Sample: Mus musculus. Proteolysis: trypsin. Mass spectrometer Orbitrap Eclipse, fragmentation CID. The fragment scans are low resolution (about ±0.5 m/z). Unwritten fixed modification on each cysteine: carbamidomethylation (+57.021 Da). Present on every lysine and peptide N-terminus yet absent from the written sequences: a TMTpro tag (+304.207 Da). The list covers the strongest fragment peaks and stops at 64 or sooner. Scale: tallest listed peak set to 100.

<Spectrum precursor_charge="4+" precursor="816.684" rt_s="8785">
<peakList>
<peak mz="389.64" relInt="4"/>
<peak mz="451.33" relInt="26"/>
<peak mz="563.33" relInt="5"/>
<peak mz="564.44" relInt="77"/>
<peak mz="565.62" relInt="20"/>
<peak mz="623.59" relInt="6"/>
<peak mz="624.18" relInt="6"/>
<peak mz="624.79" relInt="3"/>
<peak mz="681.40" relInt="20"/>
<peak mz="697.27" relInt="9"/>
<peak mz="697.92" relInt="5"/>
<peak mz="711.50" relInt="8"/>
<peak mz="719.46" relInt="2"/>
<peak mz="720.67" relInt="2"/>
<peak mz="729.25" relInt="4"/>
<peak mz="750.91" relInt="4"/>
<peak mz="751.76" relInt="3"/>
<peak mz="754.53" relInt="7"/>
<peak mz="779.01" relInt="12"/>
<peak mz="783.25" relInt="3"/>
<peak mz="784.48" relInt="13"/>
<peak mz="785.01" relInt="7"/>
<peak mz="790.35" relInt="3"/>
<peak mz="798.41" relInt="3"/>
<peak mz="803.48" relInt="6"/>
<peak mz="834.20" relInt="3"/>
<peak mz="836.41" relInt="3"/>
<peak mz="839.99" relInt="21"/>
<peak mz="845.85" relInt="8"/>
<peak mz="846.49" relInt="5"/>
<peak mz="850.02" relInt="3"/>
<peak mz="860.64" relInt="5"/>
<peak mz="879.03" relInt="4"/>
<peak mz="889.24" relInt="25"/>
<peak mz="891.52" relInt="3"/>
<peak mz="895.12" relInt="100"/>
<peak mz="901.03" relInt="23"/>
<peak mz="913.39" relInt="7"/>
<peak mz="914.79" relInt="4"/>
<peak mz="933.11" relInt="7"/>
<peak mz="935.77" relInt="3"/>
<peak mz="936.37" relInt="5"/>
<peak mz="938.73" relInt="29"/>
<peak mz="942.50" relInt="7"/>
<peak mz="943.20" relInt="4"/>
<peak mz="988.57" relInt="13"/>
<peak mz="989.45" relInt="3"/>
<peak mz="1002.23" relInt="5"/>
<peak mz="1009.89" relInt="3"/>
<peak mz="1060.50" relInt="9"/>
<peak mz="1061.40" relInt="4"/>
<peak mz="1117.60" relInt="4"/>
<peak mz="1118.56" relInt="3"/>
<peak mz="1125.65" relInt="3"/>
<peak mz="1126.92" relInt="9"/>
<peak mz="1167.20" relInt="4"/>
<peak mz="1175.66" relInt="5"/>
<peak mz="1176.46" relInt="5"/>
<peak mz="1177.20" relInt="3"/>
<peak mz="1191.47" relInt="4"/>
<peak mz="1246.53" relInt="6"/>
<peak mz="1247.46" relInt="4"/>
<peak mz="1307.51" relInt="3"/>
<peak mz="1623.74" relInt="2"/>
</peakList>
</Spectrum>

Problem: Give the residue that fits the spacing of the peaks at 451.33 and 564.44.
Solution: The step is 113.11; leucine or isoleucine (L/I) has residue mass 113.08 and matches it.

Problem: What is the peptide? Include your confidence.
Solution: NFDPPIEEFNDPYQQLVTTFIK (confident, 99%)

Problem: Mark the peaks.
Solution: 451.33 -> y1, 564.44 -> y2, 565.62 -> y2 iso1, 681.40 -> b3, 711.50 -> y3, 860.64 -> b12++, 879.03 -> y12++, 933.11 -> b13-H2O++, 988.57 -> b6, 989.45 -> b6 iso1, 1117.60 -> b7, 1118.56 -> b7 iso1, 1125.65 -> y7, 1126.92 -> b16++, 1167.20 -> b17-H2O++, 1246.53 -> b8, 1247.46 -> b8 iso1

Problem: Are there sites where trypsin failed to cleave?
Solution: Count: 0.